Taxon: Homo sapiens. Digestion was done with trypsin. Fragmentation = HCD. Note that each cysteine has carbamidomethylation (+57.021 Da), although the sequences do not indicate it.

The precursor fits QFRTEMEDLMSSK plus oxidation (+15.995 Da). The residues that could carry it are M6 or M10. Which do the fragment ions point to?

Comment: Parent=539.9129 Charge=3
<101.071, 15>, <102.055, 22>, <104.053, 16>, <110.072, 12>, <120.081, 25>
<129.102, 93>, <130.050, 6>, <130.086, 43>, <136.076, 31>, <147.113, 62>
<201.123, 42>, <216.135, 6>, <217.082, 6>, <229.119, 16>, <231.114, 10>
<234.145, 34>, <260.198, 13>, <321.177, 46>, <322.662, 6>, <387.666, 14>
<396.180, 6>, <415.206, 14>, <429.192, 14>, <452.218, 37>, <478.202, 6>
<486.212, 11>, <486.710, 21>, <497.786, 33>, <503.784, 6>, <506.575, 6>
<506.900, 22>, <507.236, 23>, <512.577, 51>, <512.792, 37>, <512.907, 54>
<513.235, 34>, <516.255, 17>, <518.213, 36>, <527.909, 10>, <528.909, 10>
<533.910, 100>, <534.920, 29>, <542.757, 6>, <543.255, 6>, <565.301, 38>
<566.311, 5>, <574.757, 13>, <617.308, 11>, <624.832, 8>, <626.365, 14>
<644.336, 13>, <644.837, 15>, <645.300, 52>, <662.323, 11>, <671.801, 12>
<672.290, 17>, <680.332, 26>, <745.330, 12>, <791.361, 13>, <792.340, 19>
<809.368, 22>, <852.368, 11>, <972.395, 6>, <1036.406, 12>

The modification is assigned to M6: QFRTEM(ox)EDLMSSK. What is seen for y4 at 452.218, y5 at 565.301 and y6 at 680.332 fits M6 and does not fit M10.

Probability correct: 0.99
Assignments:
147.113  y1
234.145  y2
321.177  y3
452.218  y4
565.301  y5
680.332  y6
671.801  y11 2+
745.330  y12 2+
662.323  b5
809.368  b6
129.102  y1-H2O
130.086  y1-NH3
216.135  y2-H2O
415.206  b3-NH3
516.255  b4-NH3
645.300  b5-NH3
322.662  b5-H2O 2+
791.361  b6-H2O
792.340  b6-NH3
396.180  b6-H2O 2+
1036.406  b8-NH3
518.213  b8-H2O 2+
574.757  b9-H2O 2+
101.071  a1
533.910  precursor-H2O 3+
201.123  internal DL-CO
229.119  internal DL
102.055  imm E
104.053  imm M
120.081  imm F